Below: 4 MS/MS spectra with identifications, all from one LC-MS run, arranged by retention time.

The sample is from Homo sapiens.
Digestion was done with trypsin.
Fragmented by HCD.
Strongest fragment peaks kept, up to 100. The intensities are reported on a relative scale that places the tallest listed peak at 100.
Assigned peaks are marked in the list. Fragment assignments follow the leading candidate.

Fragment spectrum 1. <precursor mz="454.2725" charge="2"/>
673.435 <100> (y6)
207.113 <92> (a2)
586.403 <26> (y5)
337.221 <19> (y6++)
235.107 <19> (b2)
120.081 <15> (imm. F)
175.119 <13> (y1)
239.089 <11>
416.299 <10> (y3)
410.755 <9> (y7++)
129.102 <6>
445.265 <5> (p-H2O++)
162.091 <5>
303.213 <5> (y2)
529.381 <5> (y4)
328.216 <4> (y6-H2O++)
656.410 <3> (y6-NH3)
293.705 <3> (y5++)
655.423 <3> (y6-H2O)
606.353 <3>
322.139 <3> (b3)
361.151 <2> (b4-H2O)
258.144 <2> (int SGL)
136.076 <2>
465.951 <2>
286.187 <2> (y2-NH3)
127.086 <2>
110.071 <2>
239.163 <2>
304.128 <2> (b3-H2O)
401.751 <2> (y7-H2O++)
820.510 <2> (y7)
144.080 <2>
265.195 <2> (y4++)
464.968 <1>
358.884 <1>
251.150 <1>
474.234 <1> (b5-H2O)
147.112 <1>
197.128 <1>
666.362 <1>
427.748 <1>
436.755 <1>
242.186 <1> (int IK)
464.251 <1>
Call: SFSGLIKR
Confidence: high, 99%
Modifications: none

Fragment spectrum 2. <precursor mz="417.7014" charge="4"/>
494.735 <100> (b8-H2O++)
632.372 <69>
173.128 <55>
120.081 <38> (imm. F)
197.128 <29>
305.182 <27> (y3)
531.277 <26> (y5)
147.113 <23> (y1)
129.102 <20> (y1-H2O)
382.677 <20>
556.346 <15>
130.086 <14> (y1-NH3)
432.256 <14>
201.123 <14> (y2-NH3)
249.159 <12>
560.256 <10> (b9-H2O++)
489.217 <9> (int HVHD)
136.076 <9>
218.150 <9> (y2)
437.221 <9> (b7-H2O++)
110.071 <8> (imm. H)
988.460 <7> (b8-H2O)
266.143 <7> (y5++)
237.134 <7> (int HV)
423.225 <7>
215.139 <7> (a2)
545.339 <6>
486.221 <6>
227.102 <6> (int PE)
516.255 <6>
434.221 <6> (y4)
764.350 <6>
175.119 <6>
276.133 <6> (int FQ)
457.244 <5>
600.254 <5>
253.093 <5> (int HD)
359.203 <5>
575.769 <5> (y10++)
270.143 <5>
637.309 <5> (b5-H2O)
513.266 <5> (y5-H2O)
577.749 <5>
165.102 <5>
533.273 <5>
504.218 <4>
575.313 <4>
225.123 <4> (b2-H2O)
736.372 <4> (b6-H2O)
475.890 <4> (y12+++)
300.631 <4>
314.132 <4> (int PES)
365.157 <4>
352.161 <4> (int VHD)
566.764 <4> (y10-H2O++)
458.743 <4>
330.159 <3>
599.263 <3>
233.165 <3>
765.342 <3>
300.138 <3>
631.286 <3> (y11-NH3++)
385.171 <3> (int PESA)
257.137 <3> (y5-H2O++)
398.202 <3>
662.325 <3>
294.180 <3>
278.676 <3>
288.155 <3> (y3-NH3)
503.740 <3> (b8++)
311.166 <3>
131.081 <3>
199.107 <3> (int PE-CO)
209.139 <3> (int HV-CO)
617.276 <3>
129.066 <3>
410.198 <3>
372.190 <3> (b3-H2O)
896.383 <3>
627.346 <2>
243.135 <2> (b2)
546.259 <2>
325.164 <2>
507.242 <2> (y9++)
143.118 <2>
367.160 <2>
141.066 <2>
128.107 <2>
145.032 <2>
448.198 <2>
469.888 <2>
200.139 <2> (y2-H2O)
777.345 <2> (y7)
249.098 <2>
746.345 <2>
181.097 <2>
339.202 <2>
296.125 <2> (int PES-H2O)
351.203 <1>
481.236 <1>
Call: ELFQHVHDMPESAK
Confidence: high, 99%
Modifications: none

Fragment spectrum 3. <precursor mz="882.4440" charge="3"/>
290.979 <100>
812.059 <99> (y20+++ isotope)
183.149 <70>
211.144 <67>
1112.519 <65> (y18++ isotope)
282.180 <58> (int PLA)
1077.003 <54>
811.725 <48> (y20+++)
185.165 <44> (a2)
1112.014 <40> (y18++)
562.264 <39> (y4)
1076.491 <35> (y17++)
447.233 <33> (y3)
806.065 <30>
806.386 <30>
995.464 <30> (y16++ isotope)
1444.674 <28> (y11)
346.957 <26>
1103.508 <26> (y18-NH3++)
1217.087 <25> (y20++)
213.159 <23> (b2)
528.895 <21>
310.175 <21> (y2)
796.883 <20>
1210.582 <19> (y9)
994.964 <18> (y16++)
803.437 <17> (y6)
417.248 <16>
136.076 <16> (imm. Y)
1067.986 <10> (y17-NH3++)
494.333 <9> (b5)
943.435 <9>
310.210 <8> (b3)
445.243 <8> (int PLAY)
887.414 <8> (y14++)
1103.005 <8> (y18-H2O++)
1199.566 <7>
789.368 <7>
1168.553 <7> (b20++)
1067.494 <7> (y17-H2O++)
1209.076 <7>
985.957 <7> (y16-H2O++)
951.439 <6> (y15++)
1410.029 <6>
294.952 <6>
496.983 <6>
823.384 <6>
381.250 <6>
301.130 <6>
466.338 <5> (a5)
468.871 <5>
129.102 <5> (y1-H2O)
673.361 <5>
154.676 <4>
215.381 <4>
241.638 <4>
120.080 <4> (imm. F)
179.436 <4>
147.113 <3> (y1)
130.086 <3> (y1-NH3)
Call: VLPLAYSQETVSFYEDLKN[Deamidated]HYK
Confidence: high, 99%
Modifications: deamidation on N19

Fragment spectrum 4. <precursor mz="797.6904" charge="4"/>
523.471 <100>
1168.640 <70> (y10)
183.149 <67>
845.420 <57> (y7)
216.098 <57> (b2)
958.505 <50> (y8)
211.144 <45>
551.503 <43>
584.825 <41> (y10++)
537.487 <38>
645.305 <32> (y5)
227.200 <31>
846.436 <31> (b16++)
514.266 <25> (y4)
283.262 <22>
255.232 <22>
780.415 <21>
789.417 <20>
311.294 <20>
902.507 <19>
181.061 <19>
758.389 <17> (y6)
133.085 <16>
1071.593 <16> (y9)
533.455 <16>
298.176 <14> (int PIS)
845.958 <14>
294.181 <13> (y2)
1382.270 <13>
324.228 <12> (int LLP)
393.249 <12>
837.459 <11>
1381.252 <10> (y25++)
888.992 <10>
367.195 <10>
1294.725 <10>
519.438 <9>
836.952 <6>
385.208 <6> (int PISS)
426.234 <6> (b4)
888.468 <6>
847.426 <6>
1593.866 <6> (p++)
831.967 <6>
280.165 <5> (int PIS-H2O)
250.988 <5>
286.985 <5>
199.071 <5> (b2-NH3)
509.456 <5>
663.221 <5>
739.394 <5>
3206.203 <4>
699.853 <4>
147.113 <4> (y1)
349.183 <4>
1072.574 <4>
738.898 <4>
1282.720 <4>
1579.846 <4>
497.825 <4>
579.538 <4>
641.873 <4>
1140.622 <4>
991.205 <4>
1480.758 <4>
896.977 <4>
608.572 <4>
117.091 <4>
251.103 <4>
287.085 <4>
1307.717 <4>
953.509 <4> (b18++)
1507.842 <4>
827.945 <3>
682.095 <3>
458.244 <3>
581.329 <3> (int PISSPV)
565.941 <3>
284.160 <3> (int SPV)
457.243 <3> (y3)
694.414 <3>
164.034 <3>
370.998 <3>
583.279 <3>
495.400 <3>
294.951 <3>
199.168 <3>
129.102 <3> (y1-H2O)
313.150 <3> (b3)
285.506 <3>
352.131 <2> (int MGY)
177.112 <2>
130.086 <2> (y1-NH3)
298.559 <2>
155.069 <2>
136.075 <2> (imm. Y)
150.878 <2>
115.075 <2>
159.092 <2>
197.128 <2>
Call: SQPISSPVILQFGHAETLLPLLSLMGYFK picked at isotope +1
Confidence: fairly high, 90%
Modifications: none